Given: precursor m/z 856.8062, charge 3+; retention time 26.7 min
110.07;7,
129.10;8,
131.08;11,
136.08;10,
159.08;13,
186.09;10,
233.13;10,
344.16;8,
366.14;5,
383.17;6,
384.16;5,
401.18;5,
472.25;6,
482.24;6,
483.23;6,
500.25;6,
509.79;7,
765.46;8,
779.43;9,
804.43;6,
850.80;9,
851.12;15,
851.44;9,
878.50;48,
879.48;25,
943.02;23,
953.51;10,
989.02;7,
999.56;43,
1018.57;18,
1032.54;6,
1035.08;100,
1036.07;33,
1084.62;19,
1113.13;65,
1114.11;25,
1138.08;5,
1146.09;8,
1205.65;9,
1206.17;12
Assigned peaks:
1018.57  y9
509.79  y9++
765.46  y13++
878.50  y15++ +PE
943.02  y16++ +E
999.56  y17++ +L
1035.08  y18++ +A
1084.62  y19++ +V
1113.13  y20++ +G
1205.65  y22++ +GQ
159.08  b2 +SA
344.16  b4 +GQ
401.18  b5 +G
500.25  b6 +V
383.17  b5-H2O
384.16  b5-NH3
482.24  b6-H2O
483.23  b6-NH3
131.08  a2
472.25  a6
850.80  parent-H2O+++
851.12  parent-NH3+++
186.09  GQ internal
136.08  Y immonium
Ranked matches: {"SAGQGVALEPELREIPYGKGEVLR": "90%"}
Theoretical neutral mass: 2567.3708 Da | Error: +10.1 ppm | Cleavages seen: 9 of 23 | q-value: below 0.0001 | Source protein: 1-deoxy-D-xylulose-5-phosphate synthase (dxs, A0A8S0WGR8) | Location: 474-497 | Species: Acididesulfobacillus acetoxydans | Neutral mass: 2567.397 Da | Stretches of unproven order: S1-A2, G3-Q4, P10-E11, L12-I15, P16-R24

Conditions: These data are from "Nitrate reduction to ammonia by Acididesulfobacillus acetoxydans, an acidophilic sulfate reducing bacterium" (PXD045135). The sample analysed here came from Acididesulfobacillus acetoxydans. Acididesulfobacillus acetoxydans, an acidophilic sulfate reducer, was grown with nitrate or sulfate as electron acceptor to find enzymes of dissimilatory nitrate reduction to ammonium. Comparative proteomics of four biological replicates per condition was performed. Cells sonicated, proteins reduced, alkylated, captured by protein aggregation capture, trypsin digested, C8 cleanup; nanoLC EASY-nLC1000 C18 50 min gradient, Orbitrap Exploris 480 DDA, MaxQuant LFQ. Recorded for this sample: strain: DSM 29876; material: cells; medium: anoxic basal medium with glycerol and yeast extract; time: mid-exponential phase; treatment: sulfate as electron acceptor (20 mM sulfate). The protease here was trypsin. Instrument: Orbitrap Exploris 480 (fragmentation by HCD).